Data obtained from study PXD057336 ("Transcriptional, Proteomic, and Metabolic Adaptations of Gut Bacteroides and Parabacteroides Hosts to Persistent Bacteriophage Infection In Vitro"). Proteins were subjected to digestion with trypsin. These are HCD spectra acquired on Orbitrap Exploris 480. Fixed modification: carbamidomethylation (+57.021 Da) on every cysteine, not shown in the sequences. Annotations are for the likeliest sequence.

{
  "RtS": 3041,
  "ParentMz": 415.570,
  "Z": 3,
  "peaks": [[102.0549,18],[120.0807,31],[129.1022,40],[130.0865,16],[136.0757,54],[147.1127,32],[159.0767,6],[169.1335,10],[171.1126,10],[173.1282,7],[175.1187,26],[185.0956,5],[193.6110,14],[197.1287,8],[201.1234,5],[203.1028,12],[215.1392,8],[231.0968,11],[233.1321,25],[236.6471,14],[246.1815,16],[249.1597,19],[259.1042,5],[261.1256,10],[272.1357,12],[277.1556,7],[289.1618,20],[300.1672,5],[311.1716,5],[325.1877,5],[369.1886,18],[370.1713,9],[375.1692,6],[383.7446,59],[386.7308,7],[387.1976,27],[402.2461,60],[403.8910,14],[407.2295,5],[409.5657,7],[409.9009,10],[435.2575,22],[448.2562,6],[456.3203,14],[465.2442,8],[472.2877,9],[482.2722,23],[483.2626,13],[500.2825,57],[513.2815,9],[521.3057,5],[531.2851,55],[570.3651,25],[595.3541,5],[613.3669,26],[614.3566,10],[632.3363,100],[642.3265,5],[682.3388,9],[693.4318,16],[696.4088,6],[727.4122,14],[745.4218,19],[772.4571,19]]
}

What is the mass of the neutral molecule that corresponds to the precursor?
The expression (m/z − 1.00728) × 3 evaluates to 1243.688 Da.

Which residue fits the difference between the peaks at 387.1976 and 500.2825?
With a residue mass of 113.0841, leucine or isoleucine (L/I) matches the gap of 113.0849.

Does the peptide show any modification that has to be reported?
No, there is none to report.

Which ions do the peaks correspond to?
175.1187 = y1, 289.1618 = y2, 402.2461 = y3, 531.2851 = y4, 632.3363 = y5, 745.4218 = y6, 300.1672 = b3, 387.1976 = b4, 500.2825 = b5, 613.3669 = b6, 272.1357 = y2-NH3, 513.2815 = y4-H2O, 727.4122 = y6-H2O, 369.1886 = b4-H2O, 370.1713 = b4-NH3, 185.0956 = b4-H2O++, 482.2722 = b5-H2O, 595.3541 = b6-H2O, 696.4088 = b7-H2O, 472.2877 = a5, 409.5657 = p-H2O+++, 173.1282 = internal SL-CO, 197.1287 = internal LT-H2O, 201.1234 = internal SL, 203.1028 = internal TE-CO, 215.1392 = internal LT, 231.0968 = internal TE, 259.1042 = internal GNS, 102.0549 = imm E, 409.9009 = p-H2O+++ 13C

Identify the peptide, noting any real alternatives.
KGNSLLTELNR
Estimated probability: 0.99

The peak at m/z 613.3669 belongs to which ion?
It is b6 at m/z 613.3669: the first 6 residues (KGNSLL), charge 1+.